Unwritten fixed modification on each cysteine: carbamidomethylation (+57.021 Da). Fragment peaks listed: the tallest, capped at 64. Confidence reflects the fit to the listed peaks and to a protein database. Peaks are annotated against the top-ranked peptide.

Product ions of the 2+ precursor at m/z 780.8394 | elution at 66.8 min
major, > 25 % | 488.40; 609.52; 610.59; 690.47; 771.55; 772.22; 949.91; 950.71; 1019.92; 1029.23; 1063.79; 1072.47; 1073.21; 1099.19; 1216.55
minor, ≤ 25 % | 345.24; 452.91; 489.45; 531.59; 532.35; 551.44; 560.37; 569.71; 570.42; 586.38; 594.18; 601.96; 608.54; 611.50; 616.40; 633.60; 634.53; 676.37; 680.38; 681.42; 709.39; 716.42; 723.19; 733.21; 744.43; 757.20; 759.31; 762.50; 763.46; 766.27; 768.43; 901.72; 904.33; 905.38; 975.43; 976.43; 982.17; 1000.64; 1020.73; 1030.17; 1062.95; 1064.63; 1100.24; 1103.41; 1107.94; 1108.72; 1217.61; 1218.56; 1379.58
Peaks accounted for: 904.33 = y7 | 975.43 = y8 | 1103.41 = y9 | 1216.55 = y10 | 586.38 = b6 | 551.44 = b11 2+ | 1379.58 = b13 | 757.20 = y6-H2O | 768.43 = b8-H2O | 345.24 = b4 or y2 | 771.55 = prec-H2O 2+ | 976.43 = y8 isotope | 1217.61 = y10 isotope
Peptide candidates:
1. TVSGLQAEDEADYY | uncertain
2. AISGLQSEDEADYY | uncertain
3. TISGVQAEDEADYY | outside chance
Different peptides fit this precursor.
Measured neutral mass: 1559.664 Da

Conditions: Taxonomy: Homo sapiens. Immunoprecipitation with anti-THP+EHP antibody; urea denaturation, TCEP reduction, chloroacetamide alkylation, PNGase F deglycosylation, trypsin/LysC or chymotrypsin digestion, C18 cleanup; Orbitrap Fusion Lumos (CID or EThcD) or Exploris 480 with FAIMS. The enzyme used for digestion was chymotrypsin. Fragmented using CID. Fragment m/z values are accurate only to about 0.5.